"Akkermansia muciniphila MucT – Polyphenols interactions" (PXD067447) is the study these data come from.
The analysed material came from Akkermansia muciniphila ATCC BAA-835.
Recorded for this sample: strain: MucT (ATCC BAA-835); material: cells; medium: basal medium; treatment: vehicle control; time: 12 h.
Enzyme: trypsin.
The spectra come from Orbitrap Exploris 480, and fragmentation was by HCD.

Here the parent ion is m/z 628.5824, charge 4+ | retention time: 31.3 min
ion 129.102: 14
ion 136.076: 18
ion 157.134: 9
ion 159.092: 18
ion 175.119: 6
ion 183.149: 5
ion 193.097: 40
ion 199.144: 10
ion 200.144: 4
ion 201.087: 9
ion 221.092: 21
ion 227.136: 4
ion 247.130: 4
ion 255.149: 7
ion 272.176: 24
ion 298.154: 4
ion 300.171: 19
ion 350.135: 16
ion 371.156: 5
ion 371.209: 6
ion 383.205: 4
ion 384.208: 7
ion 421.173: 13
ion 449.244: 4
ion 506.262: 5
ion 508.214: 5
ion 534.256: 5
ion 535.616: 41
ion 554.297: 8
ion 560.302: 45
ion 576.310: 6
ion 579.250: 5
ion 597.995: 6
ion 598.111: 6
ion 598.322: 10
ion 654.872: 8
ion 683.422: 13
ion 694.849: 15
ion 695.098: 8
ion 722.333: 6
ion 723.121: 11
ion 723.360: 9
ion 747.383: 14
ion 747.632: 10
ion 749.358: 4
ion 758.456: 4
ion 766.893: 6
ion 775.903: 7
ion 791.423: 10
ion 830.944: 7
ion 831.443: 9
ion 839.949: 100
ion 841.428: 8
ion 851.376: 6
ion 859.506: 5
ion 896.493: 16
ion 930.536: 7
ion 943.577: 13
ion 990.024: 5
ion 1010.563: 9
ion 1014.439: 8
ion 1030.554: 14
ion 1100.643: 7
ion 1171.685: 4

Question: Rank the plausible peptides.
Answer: GYEALWLPGTDHAGIATQVRVEK
ID confidence: 0.99
Other contenders: none

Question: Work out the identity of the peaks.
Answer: {"129.10": "y1-H2O", "136.08": "Imm-Y", "159.09": "Imm-W", "193.10": "a2", "201.09": "int(EA)", "221.09": "b2", "272.18": "int(LW-CO)", "300.17": "int(LW)", "350.14": "b3", "371.16": "int(PGTD)", "371.21": "int(ALW)", "421.17": "b4", "506.26": "a5", "508.21": "int(PGTDH)", "534.26": "b5", "560.30": "y16 3+", "579.25": "int(PGTDHA)", "598.00": "y17 3+", "654.87": "y12 2+", "758.46": "y6", "791.42": "y15 2+", "830.94": "y16-H2O 2+", "831.44": "y16-NH3 2+", "839.95": "y16 2+", "859.51": "y7", "896.49": "y17 2+", "930.54": "y8", "1100.64": "y10", "1171.69": "y11"}

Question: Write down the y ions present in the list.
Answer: y6, y7, y8, y10, y11, y12, y15, y16 and y17.

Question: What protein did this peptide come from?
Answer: Valine--tRNA ligase (valS, B2UMS7), residues 73 to 95.